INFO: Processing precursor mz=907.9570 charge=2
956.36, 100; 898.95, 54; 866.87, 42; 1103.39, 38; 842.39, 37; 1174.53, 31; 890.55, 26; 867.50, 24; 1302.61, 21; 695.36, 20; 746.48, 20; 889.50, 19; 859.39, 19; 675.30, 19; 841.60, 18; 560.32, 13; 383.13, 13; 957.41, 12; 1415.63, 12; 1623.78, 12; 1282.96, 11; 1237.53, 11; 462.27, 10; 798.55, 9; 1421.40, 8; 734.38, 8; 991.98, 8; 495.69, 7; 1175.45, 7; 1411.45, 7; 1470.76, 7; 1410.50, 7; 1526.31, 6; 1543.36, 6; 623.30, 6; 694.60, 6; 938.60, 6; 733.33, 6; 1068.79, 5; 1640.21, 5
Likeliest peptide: QE[Methyl]QIQAM[Oxidation]PLADSQAVR - 85%
Modified residues: methylation on E2 and oxidation on M7
Calculated mass: 1813.8992 Da
Error: +0.1 ppm
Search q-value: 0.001
Protein: Plectin (PLEC, Q15149)
Residues: 1367-1382
Taxon: Homo sapiens
Peak identities:
560.32  y5
675.30  y6
746.48  y7
1103.39  y10
1174.53  y11
1302.61  y12
1415.63  y13
1470.76  b13
938.60  y9-H2O
383.13  b3-NH3
623.30  b5-H2O
695.36  b6-NH3
1237.53  b11-H2O
1623.78  b15-NH3
842.39  b7-NH3 or y8-NH3
859.39  b7 or y8
956.36  b8 or y9
898.95  parent-H2O++
1175.45  y11 13C

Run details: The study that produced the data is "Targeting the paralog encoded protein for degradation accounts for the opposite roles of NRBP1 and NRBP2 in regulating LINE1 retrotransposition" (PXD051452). Species: Homo sapiens. Conditions of this sample: strain: MCF-7; material: cells; extract: immunoprecipitate, in-gel trypsin digest. The proteins had been digested by trypsin. Fragment tolerance: 0.5 m/z.